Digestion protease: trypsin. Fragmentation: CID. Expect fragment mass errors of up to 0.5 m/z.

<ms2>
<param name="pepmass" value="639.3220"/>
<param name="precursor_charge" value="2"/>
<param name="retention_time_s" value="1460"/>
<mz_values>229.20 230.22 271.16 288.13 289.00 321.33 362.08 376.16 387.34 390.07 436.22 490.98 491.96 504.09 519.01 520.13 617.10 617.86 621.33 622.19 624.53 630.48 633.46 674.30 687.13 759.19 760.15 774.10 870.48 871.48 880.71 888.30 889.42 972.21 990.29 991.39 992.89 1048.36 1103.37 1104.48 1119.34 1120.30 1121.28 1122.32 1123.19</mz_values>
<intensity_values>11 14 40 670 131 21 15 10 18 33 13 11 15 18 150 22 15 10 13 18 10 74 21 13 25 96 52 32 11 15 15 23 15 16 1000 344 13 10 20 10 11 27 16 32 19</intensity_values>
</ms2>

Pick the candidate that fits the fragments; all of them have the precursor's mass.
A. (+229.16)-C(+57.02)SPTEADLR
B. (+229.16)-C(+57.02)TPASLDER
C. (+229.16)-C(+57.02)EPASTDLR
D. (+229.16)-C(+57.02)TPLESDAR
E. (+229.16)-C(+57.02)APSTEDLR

Final answer: C, (+229.16)-C(+57.02)EPASTDLR.

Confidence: 0.99
Peak labels: b7 990.29; y2 288.13; b7 iso1 991.39; b2 519.01; y7 759.19; y7 iso1 760.15; y2-NH3 271.16; b1 390.07; b5 774.10; b4 687.13; y8 888.30; b2 iso1 520.13; b8 1103.37; y8 iso1 889.42; b8 iso1 1104.48